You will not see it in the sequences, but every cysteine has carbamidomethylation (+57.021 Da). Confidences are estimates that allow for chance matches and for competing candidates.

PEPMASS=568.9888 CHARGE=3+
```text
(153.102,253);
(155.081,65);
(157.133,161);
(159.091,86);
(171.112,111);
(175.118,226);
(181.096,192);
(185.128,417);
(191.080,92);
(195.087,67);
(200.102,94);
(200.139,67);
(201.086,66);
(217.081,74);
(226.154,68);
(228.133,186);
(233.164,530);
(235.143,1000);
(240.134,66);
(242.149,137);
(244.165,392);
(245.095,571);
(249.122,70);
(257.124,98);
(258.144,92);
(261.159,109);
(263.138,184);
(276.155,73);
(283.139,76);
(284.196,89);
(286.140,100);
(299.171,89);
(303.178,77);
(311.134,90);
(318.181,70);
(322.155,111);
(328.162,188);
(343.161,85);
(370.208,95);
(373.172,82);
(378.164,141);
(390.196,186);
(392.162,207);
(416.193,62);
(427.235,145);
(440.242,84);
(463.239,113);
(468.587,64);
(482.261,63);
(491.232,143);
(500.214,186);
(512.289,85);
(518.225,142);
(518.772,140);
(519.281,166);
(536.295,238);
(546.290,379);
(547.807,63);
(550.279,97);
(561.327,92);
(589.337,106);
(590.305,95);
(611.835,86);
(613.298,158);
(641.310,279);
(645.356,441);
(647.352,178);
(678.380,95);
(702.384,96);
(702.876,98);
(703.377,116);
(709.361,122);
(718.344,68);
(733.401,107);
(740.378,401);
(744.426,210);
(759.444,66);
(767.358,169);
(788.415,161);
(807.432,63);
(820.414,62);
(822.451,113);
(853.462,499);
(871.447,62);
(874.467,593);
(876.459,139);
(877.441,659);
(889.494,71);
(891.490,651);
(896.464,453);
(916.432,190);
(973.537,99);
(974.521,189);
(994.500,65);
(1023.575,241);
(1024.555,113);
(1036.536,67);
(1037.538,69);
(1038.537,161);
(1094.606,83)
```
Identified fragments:
* 175.118 = y1 +R
* 303.178 = y3 +GA
* 440.242 = y4 +H
* 641.310 = y6 +SN
* 740.378 = y7 +V
* 853.462 = y8 +I
* 427.235 = y8^2
* 1023.575 = y10 +GI
* 512.289 = y10^2
* 1094.606 = y11 +A
* 547.807 = y11^2
* 611.835 = y13^2 +GA
* 647.352 = y14^2 +A
* 185.128 = b2 +IA
* 284.196 = b3 +V
* 702.384 = y15-18^2
* 702.876 = y15-17^2
* 157.133 = a2
* 703.377 = y15-17^2 iso1
Proposed sequence: IAVQAGAAGIIVSNHGAR
P(correct): 50%
Next best: LAVQAGAAGIIVSNHGAR, 50%
Mass alone cannot separate the I and L versions.
Another precursor seems to contribute: YVDAVMTIPK [z=2] - y2 244.165, b2 263.138, b3 378.164, y5 589.337, y7 759.444, y8 874.467, y9 973.537

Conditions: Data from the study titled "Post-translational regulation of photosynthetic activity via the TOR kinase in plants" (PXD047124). Species of origin: Nicotiana benthamiana. Sample details: material: leaf; treatment: biotin labelling; time: 2 h; extract: streptavidin enrichment of biotinylated proteins. Proteolysis: trypsin. Instrument: Q Exactive (fragmentation by HCD).